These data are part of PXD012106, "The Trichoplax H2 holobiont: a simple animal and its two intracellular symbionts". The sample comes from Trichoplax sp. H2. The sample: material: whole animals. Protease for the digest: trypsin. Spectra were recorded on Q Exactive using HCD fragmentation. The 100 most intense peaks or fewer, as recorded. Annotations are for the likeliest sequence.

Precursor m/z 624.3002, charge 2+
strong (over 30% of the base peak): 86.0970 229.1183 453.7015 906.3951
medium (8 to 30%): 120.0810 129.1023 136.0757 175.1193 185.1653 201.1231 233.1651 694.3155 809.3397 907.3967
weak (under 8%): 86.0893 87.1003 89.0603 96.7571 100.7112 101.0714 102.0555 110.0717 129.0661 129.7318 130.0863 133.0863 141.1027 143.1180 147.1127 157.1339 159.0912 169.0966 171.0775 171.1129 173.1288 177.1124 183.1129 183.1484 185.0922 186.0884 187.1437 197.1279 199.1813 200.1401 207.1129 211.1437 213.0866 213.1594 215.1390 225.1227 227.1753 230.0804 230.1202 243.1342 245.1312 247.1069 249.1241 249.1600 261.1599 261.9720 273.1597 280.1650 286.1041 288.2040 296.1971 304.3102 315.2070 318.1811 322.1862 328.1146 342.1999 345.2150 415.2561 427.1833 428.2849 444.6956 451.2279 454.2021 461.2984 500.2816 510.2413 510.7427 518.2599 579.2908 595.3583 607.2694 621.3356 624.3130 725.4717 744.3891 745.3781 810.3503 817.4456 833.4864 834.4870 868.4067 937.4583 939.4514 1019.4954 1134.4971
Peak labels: 175.1193 [y1 +R], 322.1862 [y2 +F], 451.2279 [y3 +E], 579.2908 [y4 +Q], 694.3155 [y5 +D], 809.3397 [y6 +D], 906.3951 [y7 +P], 453.7015 [y7²⁺], 1019.4954 [y8 +L], 510.2413 [y8²⁺], 1134.4971 [y9 +D], 229.1183 [b2 +ID], 342.1999 [b3 +L], 444.6956 [y7-H2O²⁺], 201.1231 [a2], 183.1484 [int(LP-CO)], 185.0922 [int(PD-CO)], 211.1437 [int(LP)], 213.0866 [int(PD)], 328.1146 [int(PDD)], 86.0970 [imm. L/I], 101.0714 [imm. Q], 102.0555 [imm. E], 120.0810 [imm. F], 87.1003 [imm. L/I iso1], 230.1202 [b2 iso1], 454.2021 [y7²⁺ iso1], 510.7427 [y8²⁺ iso1], 810.3503 [y6 iso1], 907.3967 [y7 iso1]
Matches:
* IDLPDDQEFR: 0.99
Modified residues: none
Molecular formula: C54H82N14O20
Theoretical neutral mass: 1246.5830 Da
Precursor mass error: +2.3 ppm
Intensity explained: 65%
Bond coverage: 9 of 9
From protein: Lethal giant larvae homologue 2 domain-containing protein (TRIADDRAFT_31093, B3S8G3)
Measured neutral mass: 1246.586 Da
Order not fixed by the main ion series: none